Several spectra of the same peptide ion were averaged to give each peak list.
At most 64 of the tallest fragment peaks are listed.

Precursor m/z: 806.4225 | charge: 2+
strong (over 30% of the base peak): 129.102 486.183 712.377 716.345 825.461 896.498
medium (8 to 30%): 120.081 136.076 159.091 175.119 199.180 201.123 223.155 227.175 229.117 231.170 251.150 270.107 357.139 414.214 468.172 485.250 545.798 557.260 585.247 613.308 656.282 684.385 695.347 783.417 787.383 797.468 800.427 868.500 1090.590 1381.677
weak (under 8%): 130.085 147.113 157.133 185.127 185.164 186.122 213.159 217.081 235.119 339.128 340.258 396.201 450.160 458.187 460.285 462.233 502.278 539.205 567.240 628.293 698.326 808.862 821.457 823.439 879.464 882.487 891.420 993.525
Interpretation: HIYAQVIAPN[+0.9840]GSEVL
Confidence: secure, 99%
PTMs: deamidation on N10 | Molecular formula: C73H114N18O23 | Monoisotopic mass: 1610.8304 Da | Bond coverage: 8 of 14 | From protein: Large ribosomal subunit protein uL18 (rplR, P0C018) | Position in protein: 34-48 | Organism: Escherichia coli | Residues the ladder does not order: H1-I2, P9-E13, V14-L15
Annotation: y(2) +VL (231.170); y(7) (716.345); y(8) +A (787.383); b(2) +HI (251.150); b(3) +Y (414.214); b(4) +A (485.250); b(5) +Q (613.308); b(6) +V (712.377); b(7) +I (825.461); b(8) +A (896.498); b(13) (1381.677); y(2)-18 (213.159); b(3)-18 (396.201); b(6)-17 (695.347); b(8)-17 (879.464); a(2) (223.155); a(6) (684.385); a(7) (797.468); a(8) (868.500); int IA-28 (157.133); int IA (185.127); int EV-28 (201.123); int SE (217.081); int EV (229.117); int PN[+0.9840]G (270.107); int PN[+0.9840]GS (357.139); int YAQV (462.233); int PN[+0.9840]GSE (486.183); int PN[+0.9840]GSEV (585.247); imm(Y) (136.076)

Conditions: Material from Escherichia coli was analysed. Peptides were fragmented with HCD.